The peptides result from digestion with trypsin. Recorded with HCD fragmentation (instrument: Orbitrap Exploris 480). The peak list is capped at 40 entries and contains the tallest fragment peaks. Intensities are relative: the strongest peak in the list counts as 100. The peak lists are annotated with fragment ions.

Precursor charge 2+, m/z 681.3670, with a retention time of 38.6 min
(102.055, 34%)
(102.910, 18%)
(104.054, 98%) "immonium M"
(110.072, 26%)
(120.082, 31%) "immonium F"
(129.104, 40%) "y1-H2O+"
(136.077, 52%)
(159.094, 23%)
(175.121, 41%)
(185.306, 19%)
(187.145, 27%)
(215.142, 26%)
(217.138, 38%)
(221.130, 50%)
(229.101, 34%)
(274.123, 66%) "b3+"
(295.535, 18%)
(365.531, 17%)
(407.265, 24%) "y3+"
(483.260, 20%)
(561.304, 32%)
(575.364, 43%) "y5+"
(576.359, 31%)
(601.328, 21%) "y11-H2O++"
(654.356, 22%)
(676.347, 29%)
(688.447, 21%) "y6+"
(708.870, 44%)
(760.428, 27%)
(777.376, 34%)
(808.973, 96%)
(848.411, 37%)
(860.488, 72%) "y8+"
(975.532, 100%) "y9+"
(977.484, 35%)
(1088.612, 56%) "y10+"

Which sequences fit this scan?
AAMLDGDLPAFLK 0.99